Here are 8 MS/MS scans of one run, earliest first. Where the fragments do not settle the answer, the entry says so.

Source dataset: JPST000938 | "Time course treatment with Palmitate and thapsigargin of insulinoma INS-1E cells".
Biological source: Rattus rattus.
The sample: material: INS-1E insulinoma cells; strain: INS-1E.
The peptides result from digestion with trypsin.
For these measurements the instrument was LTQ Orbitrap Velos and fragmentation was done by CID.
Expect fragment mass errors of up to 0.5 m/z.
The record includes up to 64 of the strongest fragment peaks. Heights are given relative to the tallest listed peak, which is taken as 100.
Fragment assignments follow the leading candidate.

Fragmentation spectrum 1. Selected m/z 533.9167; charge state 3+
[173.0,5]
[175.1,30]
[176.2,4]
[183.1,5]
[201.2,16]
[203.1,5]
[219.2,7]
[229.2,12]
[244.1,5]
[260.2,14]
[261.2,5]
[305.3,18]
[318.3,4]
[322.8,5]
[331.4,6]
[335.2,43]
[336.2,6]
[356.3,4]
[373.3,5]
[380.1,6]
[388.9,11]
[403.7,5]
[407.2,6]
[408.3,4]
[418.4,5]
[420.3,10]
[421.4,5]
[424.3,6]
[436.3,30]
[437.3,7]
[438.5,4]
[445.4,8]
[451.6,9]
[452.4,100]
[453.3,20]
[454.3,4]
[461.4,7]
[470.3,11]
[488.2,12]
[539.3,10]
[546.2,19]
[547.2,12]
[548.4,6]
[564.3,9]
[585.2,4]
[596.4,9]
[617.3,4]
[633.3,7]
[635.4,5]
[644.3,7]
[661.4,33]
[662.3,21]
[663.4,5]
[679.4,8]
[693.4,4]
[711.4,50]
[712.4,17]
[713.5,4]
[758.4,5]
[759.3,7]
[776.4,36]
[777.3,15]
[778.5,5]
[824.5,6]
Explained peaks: {"175.1": "y1", "331.4": "y5^2", "335.2": "y2", "388.9": "y6^2", "424.3": "a1", "436.3": "y3", "437.3": "y3 iso1", "445.4": "y7^2", "452.4": "b1", "453.3": "b1 iso1", "470.3": "b6^2", "539.3": "b2", "546.2": "y4-18", "564.3": "y4", "596.4": "b3", "661.4": "y5", "693.4": "b4-18", "711.4": "b4", "712.4": "b4 iso1", "758.4": "y6-18", "776.4": "y6", "777.3": "y6 iso1", "824.5": "b5"}
Shortlist:
#1 [iTRAQ8plex]-FSGDLDD[Dehydrated]QTC[Carbamidomethyl]R [0.60]
#2 [iTRAQ8plex]-FSGDLD[Dehydrated]DQTC[Carbamidomethyl]R [0.25]
Observed mass: 1598.728 Da

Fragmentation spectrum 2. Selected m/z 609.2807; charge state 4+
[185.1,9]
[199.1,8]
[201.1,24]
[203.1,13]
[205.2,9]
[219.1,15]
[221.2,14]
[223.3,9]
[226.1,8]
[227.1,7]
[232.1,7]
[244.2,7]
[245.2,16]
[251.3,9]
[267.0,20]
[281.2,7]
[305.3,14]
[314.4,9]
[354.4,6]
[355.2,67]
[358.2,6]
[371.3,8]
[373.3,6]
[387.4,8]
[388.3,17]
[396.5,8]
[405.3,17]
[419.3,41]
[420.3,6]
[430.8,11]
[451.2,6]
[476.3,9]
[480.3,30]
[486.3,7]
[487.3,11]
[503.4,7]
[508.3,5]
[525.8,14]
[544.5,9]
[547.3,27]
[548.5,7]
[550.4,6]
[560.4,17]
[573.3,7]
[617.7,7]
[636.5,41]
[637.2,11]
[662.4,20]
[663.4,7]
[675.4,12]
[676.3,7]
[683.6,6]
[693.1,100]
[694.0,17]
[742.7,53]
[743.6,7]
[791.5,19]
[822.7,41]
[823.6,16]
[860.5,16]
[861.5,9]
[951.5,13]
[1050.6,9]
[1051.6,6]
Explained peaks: {"371.3": "y3-17", "388.3": "y3", "419.3": "b1", "420.3": "b1 iso1", "486.3": "y4-17", "503.4": "y4", "544.5": "y9^2", "547.3": "b2", "548.5": "b2 iso1", "560.4": "y5", "636.5": "y11^2", "662.4": "b3", "663.4": "b3 iso1", "675.4": "y6", "693.1": "y12^2", "742.7": "y13^2 or b10^2", "791.5": "b4", "822.7": "y14^2", "951.5": "b5", "1050.6": "b6", "1051.6": "b6 iso1"}
Shortlist:
#1 [iTRAQ8plex]-NQDEC[Carbamidomethyl]VIALHDC[Carbamidomethyl]N[Deamidated]GDVNR [0.95]
Explained intensity: 48%
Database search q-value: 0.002
Observed mass: 2433.094 Da

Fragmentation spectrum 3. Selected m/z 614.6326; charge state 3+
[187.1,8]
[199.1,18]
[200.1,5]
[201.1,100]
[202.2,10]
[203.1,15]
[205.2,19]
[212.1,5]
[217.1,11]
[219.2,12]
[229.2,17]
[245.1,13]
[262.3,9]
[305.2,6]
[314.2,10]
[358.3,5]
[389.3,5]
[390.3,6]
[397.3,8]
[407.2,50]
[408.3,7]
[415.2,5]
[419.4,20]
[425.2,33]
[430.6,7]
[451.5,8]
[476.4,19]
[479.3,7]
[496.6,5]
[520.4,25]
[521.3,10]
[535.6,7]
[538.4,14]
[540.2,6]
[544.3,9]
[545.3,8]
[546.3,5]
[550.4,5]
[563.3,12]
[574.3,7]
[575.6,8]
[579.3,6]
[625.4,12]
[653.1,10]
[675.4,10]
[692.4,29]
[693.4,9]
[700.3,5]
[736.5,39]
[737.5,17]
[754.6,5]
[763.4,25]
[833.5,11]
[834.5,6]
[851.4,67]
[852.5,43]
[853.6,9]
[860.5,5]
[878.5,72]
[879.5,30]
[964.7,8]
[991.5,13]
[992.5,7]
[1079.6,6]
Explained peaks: {"245.1": "y2-17", "262.3": "y2", "407.2": "y3-18", "419.4": "b1", "425.2": "y3", "476.4": "b2", "520.4": "y4-18", "538.4": "y4", "540.2": "y9^2", "563.3": "b3", "575.6": "y10^2", "625.4": "y5", "653.1": "b10^2", "692.4": "b4", "693.4": "b4 iso1", "763.4": "b5", "851.4": "y7", "852.5": "y7 iso1", "860.5": "b6-18", "878.5": "b6", "879.5": "b6 iso1", "991.5": "b7", "992.5": "b7 iso1", "1079.6": "y9"}
Shortlist:
#1 [iTRAQ8plex]-NGSEADID[Dehydrated]ESLYSR [0.70]
#2 [iTRAQ8plex]-NGSEADIDE[Dehydrated]SLYSR [0.15]
#3 [iTRAQ8plex]-NGSEADIDES[Dehydrated]LYSR [0.05]
Observed mass: 1840.876 Da

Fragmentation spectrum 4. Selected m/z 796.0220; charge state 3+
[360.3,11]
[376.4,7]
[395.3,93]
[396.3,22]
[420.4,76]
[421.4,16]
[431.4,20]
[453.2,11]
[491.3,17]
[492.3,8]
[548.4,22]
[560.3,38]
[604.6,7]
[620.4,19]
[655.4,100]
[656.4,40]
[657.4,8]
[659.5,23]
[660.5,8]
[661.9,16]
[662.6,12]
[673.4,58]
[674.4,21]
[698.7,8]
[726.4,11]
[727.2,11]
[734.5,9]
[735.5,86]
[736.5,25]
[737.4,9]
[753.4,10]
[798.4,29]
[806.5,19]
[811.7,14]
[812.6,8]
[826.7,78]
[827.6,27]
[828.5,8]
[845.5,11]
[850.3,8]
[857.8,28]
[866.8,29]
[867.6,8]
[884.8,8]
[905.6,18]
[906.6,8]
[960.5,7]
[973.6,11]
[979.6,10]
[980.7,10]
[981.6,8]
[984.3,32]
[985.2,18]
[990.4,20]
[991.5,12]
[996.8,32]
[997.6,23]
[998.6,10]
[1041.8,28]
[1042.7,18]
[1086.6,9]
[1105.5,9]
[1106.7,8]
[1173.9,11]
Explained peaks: {"395.3": "y3", "396.3": "y3 iso1", "420.4": "b1", "421.4": "b1 iso1", "491.3": "b2", "620.4": "b3", "655.4": "y5-18", "656.4": "y5-18 iso1", "673.4": "y5", "674.4": "y5 iso1", "698.7": "b10^2", "735.5": "b4", "736.5": "b4 iso1", "753.4": "y6-17", "806.5": "b5", "826.7": "y14^2", "857.8": "b13^2", "905.6": "b6", "906.6": "b6 iso1", "984.3": "y17^2", "990.4": "y8", "991.5": "y8 iso1", "996.8": "b15^2", "1105.5": "y9"}
Shortlist:
#1 [iTRAQ8plex]-DAEDAVYGRDGYD[Dehydrated]YDGYR [0.45]
#2 [iTRAQ8plex]-DAEDAVYGRDGYDYD[Dehydrated]GYR [0.40]
Observed mass: 2385.044 Da

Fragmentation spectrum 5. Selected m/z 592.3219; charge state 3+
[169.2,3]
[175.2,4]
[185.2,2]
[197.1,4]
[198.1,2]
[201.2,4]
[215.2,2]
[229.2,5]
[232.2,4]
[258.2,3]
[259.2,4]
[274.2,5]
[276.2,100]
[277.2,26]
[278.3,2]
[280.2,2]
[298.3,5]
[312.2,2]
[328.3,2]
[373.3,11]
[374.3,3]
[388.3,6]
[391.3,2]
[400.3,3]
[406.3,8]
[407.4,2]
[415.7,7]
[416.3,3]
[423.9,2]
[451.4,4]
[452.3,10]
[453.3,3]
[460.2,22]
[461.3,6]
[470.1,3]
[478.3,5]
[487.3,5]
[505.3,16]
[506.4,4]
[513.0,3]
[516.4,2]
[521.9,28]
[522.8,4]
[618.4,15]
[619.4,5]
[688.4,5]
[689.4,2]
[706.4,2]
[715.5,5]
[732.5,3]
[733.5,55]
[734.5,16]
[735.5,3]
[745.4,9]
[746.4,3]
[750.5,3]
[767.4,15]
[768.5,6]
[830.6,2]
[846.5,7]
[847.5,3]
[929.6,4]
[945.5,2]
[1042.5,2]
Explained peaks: no assignments
Shortlist: unidentified
Observed mass: 1773.944 Da

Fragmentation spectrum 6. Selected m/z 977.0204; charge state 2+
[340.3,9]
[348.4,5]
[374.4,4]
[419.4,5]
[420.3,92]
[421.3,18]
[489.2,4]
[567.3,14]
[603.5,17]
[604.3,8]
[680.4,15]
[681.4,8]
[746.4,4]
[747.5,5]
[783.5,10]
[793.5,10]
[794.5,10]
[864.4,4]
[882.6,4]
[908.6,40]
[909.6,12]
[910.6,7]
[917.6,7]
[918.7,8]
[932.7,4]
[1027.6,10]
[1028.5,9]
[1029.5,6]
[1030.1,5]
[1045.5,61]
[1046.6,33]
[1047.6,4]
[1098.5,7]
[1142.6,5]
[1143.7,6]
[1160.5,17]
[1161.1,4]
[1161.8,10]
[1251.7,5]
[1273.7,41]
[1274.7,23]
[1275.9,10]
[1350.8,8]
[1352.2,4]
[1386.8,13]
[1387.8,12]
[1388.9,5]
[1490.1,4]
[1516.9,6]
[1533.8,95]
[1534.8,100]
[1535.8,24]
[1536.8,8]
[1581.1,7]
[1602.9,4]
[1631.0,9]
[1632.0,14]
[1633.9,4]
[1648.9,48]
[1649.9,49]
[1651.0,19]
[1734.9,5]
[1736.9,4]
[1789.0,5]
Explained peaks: {"374.4": "y3", "420.3": "b1", "421.3": "b1 iso1", "567.3": "b2", "603.5": "y6", "604.3": "y6 iso1", "680.4": "b3", "681.4": "b3 iso1", "793.5": "b4", "908.6": "b5", "909.6": "b5 iso1", "917.6": "y9", "1027.6": "y10-18", "1045.5": "y10", "1046.6": "y10 iso1", "1142.6": "y11-18", "1143.7": "y11-17", "1160.5": "y11", "1251.7": "b8", "1273.7": "y12", "1274.7": "y12 iso1", "1350.8": "b9", "1386.8": "y13", "1387.8": "y13 iso1", "1516.9": "y14-17", "1533.8": "y14", "1534.8": "y14 iso1", "1633.9": "b13-17"}
Shortlist:
#1 [iTRAQ8plex]-N[Deamidated]FILDQTNVSAAAQR [0.98]
Explained intensity: 67%
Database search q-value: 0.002
Observed mass: 1952.026 Da

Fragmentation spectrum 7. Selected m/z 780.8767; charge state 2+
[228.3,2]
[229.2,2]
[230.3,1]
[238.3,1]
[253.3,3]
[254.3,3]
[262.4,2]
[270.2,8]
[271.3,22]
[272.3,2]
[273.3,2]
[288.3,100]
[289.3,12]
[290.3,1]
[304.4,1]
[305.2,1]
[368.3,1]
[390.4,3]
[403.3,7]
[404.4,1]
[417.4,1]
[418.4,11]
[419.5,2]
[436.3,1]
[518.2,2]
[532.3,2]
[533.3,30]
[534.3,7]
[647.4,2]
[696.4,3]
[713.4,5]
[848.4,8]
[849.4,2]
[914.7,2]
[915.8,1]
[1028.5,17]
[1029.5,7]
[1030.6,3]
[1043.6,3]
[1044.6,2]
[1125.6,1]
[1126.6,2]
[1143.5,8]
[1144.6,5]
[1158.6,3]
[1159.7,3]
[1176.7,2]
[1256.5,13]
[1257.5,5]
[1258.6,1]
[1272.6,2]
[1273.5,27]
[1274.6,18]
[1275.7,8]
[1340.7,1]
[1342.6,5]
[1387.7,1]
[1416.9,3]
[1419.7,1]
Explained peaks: {"270.2": "y2-18", "271.3": "y2-17", "288.3": "y2", "390.4": "a1", "403.3": "y3", "404.4": "y3 iso1", "418.4": "b1", "419.5": "b1 iso1", "533.3": "b2", "534.3": "b2 iso1", "696.4": "b3", "848.4": "y6-17", "849.4": "y6-17 iso1", "1028.5": "y7", "1029.5": "y7 iso1", "1043.6": "b5", "1044.6": "b5 iso1", "1143.5": "y8", "1144.6": "y8 iso1", "1158.6": "b6", "1159.7": "b6 iso1", "1256.5": "b7-17", "1257.5": "b7-17 iso1", "1273.5": "b7", "1274.6": "b7 iso1"}
Shortlist:
#1 [iTRAQ8plex]-LDYW[Dioxidation]EDDLR [0.90]
Explained intensity: 80%
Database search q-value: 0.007
Observed mass: 1559.739 Da

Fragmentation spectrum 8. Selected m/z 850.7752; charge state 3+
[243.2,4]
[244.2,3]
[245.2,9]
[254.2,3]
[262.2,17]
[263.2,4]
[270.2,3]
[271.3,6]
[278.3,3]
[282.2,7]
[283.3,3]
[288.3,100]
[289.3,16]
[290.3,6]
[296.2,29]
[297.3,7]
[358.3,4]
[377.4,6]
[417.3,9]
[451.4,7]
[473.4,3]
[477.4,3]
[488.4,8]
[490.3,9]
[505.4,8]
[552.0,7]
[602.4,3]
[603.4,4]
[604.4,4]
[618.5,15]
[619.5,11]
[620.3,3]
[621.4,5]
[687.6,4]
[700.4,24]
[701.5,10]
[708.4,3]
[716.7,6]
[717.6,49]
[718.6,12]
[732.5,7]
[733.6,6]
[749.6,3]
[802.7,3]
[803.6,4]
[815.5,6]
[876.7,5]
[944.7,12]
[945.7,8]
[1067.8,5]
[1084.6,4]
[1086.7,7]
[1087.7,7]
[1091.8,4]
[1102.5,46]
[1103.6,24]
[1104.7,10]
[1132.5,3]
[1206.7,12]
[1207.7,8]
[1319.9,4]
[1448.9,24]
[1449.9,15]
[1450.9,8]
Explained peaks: {"270.2": "y2-18", "271.3": "y2-17", "288.3": "y2", "417.3": "y3", "477.4": "a2", "488.4": "y4", "505.4": "b2", "552.0": "y9^2", "603.4": "y5", "618.5": "b3", "700.4": "y6", "701.5": "y6 iso1", "717.6": "b4", "718.6": "b4 iso1", "802.7": "a5", "944.7": "b6", "945.7": "b6 iso1", "1067.8": "b16^2", "1091.8": "b7", "1102.5": "y9", "1103.6": "y9 iso1", "1206.7": "b8", "1207.7": "b8 iso1", "1319.9": "b9", "1448.9": "b10", "1449.9": "b10 iso1"}
Shortlist:
#1 [iTRAQ8plex]-SLLVINFDLEP[Oxidation]EC[Carbamidomethyl]PDAELR [0.40]
#2 [iTRAQ8plex]-SLLVINFDLEPEC[Carbamidomethyl]P[Oxidation]DAELR [0.35]
Observed mass: 2549.304 Da